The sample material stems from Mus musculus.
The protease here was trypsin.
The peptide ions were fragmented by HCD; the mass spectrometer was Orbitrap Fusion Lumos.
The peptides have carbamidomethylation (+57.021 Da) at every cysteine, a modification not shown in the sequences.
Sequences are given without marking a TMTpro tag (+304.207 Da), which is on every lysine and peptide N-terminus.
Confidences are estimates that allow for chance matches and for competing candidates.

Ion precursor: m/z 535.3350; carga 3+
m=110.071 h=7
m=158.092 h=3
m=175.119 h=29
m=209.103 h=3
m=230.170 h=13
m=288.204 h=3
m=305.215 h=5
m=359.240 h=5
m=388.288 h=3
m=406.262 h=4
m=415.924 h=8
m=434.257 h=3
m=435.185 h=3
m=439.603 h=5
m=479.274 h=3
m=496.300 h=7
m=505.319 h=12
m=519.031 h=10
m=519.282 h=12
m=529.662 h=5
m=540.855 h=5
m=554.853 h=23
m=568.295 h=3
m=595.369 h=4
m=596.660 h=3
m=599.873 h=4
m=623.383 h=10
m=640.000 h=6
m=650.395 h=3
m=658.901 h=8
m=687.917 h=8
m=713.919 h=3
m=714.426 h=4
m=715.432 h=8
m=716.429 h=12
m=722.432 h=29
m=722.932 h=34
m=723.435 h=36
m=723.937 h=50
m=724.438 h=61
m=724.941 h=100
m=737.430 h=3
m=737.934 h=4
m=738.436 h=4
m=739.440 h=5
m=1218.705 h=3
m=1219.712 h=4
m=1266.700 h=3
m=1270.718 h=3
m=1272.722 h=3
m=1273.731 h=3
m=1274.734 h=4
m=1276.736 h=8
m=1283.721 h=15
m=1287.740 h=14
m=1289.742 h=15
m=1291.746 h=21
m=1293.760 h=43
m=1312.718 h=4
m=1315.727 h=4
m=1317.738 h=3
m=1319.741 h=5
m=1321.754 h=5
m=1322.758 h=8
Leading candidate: TGNKVHAIR
Match confidence: confident
Modifications: only the fixed ones
Molecular formula: C58[13C]14H124N18[15N]4O18
Error: +1.0 ppm
Explained intensity: 18%
Bonds covered: 6 of 8
Source protein: 2,4-dienoyl-CoA reductase [(3E)-enoyl-CoA-producing], mitochondrial (Decr1, Q9CQ62)
Position in protein: 107-115
Residues the ladder does not order: G2-K4
Peak annotations:
mz,ion
110.07,Imm-H
158.09,y1-NH3
175.12,y1
288.20,y2
305.22,whole tag
359.24,y3
406.26,b1
479.27,y4-NH3
496.30,y4
505.32,b4(2+)
529.66,precursor-NH3(3+)
554.85,b5(2+)
595.37,y5
599.87,y8(2+)
623.38,b6(2+)
658.90,b7(2+)